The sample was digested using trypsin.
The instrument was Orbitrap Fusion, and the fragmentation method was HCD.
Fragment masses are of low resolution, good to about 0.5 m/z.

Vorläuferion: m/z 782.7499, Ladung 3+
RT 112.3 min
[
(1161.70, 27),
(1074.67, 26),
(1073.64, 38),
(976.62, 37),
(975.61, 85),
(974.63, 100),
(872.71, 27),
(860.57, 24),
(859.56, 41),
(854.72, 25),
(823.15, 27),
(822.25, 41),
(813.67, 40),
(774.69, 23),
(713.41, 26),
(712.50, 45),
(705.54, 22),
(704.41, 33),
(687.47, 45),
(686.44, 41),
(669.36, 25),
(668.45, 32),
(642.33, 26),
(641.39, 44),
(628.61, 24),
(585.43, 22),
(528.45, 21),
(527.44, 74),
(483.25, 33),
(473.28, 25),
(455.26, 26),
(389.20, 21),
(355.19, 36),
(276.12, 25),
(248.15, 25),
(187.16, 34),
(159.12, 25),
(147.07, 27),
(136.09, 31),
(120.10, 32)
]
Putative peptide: QFLTLTPAGEQSVDFANPLAVK 99%
Precursor error: +0.5 ppm
Explained intensity: 58%
Cleavages seen: 12 of 21
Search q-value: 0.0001
Precursor neutral mass: 2345.228 Da
Order not shown by the fragments: Q1-F2, T4-L5, P7-S12, P18-L19, A20-V21
Ion assignments: 147.07: y1 | 159.12: y3²⁺ | 527.44: y5 | 641.39: y6 | 712.50: y7 | 859.56: y8 | 974.63: y9 | 1073.64: y10 | 822.25: y16²⁺ | 872.71: y17²⁺ | 276.12: b2 | 389.20: b3 | 704.41: b6 | 473.28: b4-NH3 | 585.43: b5-H2O | 686.44: b6-H2O | 628.61: b12-H2O²⁺ | 248.15: a2 | 120.10: imm F | 528.45: y5 iso1 | 713.41: y7 iso1 | 860.57: y8 iso1 | 1074.67: y10 iso1